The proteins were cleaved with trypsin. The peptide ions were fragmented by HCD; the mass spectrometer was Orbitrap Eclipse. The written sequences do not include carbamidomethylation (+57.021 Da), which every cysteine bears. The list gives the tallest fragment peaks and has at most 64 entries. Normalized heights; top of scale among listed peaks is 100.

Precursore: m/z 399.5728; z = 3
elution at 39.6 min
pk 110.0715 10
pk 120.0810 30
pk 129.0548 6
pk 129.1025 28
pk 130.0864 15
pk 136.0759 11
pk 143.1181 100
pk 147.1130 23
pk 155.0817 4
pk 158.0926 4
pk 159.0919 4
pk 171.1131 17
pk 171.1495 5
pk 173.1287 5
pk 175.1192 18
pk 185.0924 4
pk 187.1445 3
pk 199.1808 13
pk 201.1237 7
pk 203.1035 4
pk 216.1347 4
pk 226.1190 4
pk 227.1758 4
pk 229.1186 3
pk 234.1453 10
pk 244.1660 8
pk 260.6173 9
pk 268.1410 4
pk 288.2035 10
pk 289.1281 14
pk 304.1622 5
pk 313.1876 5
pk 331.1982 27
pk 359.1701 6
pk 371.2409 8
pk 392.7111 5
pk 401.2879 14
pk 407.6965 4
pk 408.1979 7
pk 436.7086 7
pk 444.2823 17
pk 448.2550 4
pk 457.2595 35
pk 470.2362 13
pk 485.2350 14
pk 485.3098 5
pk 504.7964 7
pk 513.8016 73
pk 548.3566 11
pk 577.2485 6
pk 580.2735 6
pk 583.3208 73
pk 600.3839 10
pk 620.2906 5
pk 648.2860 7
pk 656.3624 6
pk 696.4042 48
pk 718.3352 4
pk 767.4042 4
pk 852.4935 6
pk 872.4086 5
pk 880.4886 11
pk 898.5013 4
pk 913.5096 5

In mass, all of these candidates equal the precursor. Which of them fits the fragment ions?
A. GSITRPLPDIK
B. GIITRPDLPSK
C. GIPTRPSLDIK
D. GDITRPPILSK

The answer is B, GIITRPDLPSK.

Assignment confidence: 99%
Fragment matches: y1-18 129.1025 | y1-17 130.0864 | a2 143.1181 | y1 147.1130 | b2 171.1131 | int(PS) 185.0924 | int(II-28) 199.1808 | int(DL-28) 201.1237 | y2-18 216.1347 | int(II) 227.1758 | int(DL) 229.1186 | y2 234.1453 | y3-18 313.1876 | y3 331.1982 | int(ITR) 371.2409 | y4 444.2823 | y8-18^2+ 448.2550 | y8^2+ 457.2595 | int(TRPD) 470.2362 | y9-18^2+ 504.7964 | y9^2+ 513.8016 | y6 656.3624 | y8 913.5096